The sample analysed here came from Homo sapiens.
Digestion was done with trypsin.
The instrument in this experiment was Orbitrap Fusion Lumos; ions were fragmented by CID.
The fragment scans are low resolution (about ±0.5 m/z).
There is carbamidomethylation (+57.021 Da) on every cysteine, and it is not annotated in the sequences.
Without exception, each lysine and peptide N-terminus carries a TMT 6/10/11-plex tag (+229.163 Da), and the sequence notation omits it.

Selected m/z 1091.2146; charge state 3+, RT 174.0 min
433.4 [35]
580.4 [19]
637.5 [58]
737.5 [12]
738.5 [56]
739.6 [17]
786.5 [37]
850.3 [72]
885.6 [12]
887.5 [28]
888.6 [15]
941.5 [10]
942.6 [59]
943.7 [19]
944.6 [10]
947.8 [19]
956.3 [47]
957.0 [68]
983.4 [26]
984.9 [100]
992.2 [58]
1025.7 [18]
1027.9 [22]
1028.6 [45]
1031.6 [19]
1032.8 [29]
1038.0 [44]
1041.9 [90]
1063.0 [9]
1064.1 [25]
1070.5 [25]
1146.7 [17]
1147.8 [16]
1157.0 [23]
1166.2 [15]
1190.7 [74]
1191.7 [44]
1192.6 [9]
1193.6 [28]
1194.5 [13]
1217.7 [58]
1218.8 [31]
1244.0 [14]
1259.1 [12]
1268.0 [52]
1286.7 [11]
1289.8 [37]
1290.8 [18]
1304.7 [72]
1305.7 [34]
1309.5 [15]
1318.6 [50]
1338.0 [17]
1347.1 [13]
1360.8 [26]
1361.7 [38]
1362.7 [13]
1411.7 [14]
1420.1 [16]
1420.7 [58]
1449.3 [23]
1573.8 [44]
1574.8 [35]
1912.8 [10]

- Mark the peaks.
  y2 (433.4), y3 (580.4), y4 (637.5), y12^2 (737.5), y5 (738.5), y5 isotope (739.6), b6 (786.5), y14^2 (850.3), y6 (885.6), b7 (887.5), b7 isotope (888.6), y7 (942.6), y7 isotope (943.7), y16^2 (956.3), y17^2 (984.9), b19^2 (992.2), y18^2 (1027.9), b9 (1031.6), b20-H2O^2 (1032.8), b20^2 (1041.9), b10 (1146.7), y9 (1190.7), y9 isotope (1191.7), b11 (1217.7), b11 isotope (1218.8), y23^2 (1244.0), b24^2 (1268.0), b12-H2O (1286.7), y10 (1289.8), y10 isotope (1290.8), b12 (1304.7), b12 isotope (1305.7), b25^2 (1318.6), b26-H2O^2 (1338.0), b26^2 (1347.1), y11 (1360.8), b13 (1361.7), b13 isotope (1362.7), b27^2 (1420.1), b15 (1573.8), b15 isotope (1574.8)

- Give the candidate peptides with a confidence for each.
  {"SGPSEVTGSDASGPDPQLAVTM(ox)GFTGFGK": "very high"}

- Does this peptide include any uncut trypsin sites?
  No.

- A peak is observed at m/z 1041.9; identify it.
  The peak at m/z 1041.9 comes from b20^2, that is, the first 20 residues (SGPSEVTGSDASGPDPQLAV), charge 2+.